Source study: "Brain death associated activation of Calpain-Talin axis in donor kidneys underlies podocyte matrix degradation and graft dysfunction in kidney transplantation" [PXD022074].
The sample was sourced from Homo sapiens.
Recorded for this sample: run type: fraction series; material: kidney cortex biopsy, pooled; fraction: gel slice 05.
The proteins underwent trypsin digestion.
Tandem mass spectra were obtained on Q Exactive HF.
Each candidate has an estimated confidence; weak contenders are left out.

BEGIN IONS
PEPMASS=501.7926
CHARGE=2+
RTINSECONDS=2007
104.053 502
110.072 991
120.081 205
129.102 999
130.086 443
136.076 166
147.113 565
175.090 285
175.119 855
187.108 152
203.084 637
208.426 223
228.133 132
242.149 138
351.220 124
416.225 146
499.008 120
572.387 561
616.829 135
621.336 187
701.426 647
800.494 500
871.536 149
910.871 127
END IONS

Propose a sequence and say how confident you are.
MAVEGVLKR
Estimated confidence: 0.99

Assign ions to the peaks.
175.119 [y1]; 572.387 [y5]; 701.426 [y6]; 351.220 [y6^2]; 800.494 [y7]; 871.536 [y8]; 203.084 [b2]; 175.090 [a2]; 104.053 [M immonium]

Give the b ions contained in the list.
b2.